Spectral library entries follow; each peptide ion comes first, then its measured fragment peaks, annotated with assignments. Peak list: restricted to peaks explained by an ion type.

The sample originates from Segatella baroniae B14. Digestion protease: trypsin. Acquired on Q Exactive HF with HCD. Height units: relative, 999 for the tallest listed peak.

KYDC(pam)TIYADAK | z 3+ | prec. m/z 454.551
795.370 → 63 b6
682.287 → 234 b5
680.360 → 108 y6
664.277 → 181 b5-H2O
654.290 → 77 a5
581.238 → 67 b4
567.278 → 999 y5
549.268 → 44 y5-H2O
421.172 → 87 int. YADA
407.193 → 144 b3
404.214 → 347 y4
386.203 → 36 y4-H2O
350.135 → 361 int. YAD
333.177 → 275 y3
275.139 → 39 b2-NH3
218.150 → 640 y2
201.124 → 55 y2-NH3
200.139 → 78 y2-H2O
147.113 → 368 y1
136.076 → 671 Y immonium
130.086 → 190 y1-NH3
129.102 → 541 y1-H2O
101.108 → 35 a1
Reliability: fairly high

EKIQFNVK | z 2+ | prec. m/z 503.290
760.400 → 16 b6
748.435 → 332 y6
742.389 → 18 b6-H2O
731.414 → 18 y6-NH3
635.351 → 240 y5
628.346 → 15 b5-H2O
618.326 → 140 y5-NH3
507.293 → 238 y4
494.287 → 173 prec-H2O 2+
481.278 → 31 b4-H2O
438.769 → 93 y7 2+
430.255 → 28 y7-NH3 2+
389.216 → 21 int. IQF
371.229 → 83 b3
361.187 → 27 int. FNV
360.224 → 103 y3
353.219 → 124 b3-H2O
343.197 → 26 y3-NH3
276.135 → 22 int. QF
262.117 → 70 int. FN
258.146 → 50 b2
246.181 → 81 y2
242.150 → 66 int. IQ
240.134 → 505 b2-H2O
147.113 → 288 y1
130.086 → 193 y1-NH3
129.102 → 999 y1-H2O
120.081 → 71 F immonium
102.055 → 136 a1
101.108 → 18 K immonium
101.071 → 19 Q immonium
87.056 → 49 N immonium
86.097 → 444 L/I immonium
84.081 → 328 K-NH3 immonium
84.045 → 66 E-H2O immonium
72.081 → 150 V immonium
Reliability: high

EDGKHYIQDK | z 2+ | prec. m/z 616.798
1086.488 → 90 b9
1068.485 → 97 b9-H2O
988.526 → 63 y8
971.467 → 70 b8
953.450 → 69 b8-H2O
843.403 → 116 b7
825.391 → 185 b7-H2O
815.409 → 41 a7
803.404 → 581 y6
785.403 → 37 y6-H2O
730.317 → 113 b6
712.304 → 169 b6-H2O
666.346 → 393 y5
607.794 → 999 prec-H2O 2+
567.256 → 51 b5
552.280 → 152 y9 2+
549.241 → 249 b5-H2O
543.753 → 71 b9 2+
542.271 → 70 int. HYIQ
534.740 → 80 b9-H2O 2+
503.283 → 241 y4
494.764 → 379 y8 2+
486.252 → 59 y4-NH3
485.758 → 31 y8-H2O 2+
414.214 → 70 int. HYI
412.182 → 55 b4-H2O
405.212 → 30 int. YIQ
402.206 → 212 y6 2+
390.198 → 203 y3
373.171 → 206 y3-NH3
372.188 → 156 y3-H2O
262.140 → 404 y2
245.112 → 37 y2-NH3
245.076 → 34 b2
244.128 → 63 y2-H2O
244.093 → 47 int. QD
242.150 → 31 int. IQ
227.066 → 87 b2-H2O
217.083 → 51 a2
186.124 → 234 int. GK
147.113 → 386 y1
136.075 → 78 Y immonium
130.086 → 244 y1-NH3
129.102 → 821 y1-H2O
110.072 → 185 H immonium
102.056 → 31 a1
101.108 → 32 K immonium
101.071 → 33 Q immonium
86.097 → 116 L/I immonium
Reliability: high